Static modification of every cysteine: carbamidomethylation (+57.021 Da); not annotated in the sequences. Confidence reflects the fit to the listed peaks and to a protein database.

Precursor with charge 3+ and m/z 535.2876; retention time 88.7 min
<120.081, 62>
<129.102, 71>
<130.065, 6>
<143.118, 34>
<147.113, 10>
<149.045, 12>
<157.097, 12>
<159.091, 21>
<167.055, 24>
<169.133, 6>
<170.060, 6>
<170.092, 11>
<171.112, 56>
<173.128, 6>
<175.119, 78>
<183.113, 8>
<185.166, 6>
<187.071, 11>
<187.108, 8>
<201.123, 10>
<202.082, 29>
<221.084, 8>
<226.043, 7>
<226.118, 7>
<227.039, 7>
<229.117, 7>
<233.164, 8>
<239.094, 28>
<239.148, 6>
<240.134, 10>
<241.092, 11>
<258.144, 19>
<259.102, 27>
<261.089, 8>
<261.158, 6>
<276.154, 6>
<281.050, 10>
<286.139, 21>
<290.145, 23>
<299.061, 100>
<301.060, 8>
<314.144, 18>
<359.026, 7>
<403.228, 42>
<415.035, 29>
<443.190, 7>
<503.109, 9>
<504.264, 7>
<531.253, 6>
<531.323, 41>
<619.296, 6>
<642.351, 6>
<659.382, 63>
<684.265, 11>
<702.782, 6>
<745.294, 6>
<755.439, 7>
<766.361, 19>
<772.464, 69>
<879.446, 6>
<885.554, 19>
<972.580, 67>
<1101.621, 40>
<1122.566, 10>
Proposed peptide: IGSNMESLLQKLDR
Conf.: confident
Mods: none
Calculated monoisotopic mass: 1602.8399 Da
Mass error: +0.6 ppm
Bonds covered: 11 of 13
Protein: Protein TASOR (TASOR, Q9UK61)
Residues: 440-453
Measured neutral mass: 1602.841 Da
Residues the ladder does not order: I1-G2, N4-M5
Fragment ions: a2 (143.118); b2 (171.112); int(SL-CO) (173.128); y1 (175.119); int(SL-H2O) (183.113); int(SL) (201.123); int(SN) (202.082); int(LD) (229.117); b3-H2O (240.134); int(GSN-H2O) (241.092); b3 (258.144); int(GSN) (259.102); int(ME) (261.089); y2 (290.145); y3 (403.228); y4 (531.323); y5-NH3 (642.351); y5 (659.382); y6-NH3 (755.439); y6 (772.464); y7 (885.554); y8 (972.580); y9 (1101.621)

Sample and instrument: Source organism: Homo sapiens. Recorded for this sample: material: cultured cells; fraction: HILIC fraction 10. Enzymatic digestion was performed using trypsin. Fragmentation method: HCD.